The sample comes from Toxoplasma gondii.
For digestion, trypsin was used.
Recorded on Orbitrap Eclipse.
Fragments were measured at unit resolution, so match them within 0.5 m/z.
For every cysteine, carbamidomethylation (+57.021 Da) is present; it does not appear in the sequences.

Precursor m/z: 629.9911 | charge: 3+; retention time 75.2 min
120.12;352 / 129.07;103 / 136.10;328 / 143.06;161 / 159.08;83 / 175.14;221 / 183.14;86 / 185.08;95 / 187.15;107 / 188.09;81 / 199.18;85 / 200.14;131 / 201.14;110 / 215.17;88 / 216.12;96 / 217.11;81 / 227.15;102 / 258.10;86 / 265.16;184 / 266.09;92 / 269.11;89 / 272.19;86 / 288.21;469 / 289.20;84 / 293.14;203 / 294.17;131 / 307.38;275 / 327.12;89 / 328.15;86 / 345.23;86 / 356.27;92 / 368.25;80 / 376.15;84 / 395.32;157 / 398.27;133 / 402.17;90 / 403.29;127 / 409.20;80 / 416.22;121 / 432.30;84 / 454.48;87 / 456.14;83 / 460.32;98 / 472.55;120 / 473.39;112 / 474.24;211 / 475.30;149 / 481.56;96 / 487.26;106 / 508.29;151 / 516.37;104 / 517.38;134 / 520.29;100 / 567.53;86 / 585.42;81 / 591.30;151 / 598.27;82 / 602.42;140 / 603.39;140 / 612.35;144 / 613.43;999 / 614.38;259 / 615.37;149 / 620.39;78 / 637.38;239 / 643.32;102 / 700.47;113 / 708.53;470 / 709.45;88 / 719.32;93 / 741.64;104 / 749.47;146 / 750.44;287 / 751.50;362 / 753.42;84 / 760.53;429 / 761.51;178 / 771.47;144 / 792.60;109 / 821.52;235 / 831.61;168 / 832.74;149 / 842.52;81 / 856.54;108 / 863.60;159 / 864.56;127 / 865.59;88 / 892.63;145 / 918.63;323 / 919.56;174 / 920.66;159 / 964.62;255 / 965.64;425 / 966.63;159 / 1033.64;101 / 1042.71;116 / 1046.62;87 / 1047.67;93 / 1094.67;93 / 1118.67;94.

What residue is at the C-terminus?
R = arginine.

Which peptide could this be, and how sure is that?
AADSAAGVGAAQSAFPIDLR
Reliability: near certain, 99%

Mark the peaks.
immonium F 120.12
b2 143.06
y1 175.14
b3 258.10
y2 288.21
b4 345.23
b5-H2O 398.27
y3 403.29
b5 416.22
b6 487.26
y4 516.37
y5 613.43
y5 M+1 614.38
b8 643.32
b9 700.47
y6 760.53
y6 M+1 761.51
b10 771.47
y7 831.61
b11 842.52
y8 918.63
y8 M+1 919.56
y9 1046.62

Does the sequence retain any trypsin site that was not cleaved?
No missed cleavages.

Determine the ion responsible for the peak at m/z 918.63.
At m/z 918.63: y8, corresponding to the last 8 residues (SAFPIDLR), charge 1+.

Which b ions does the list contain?
b2, b3, b4, b5, b6, b8, b9, b10 and b11.

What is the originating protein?
Enoyl-acyl carrier reductase ENR (ENR, A0A125YZR0), residues 91 to 110.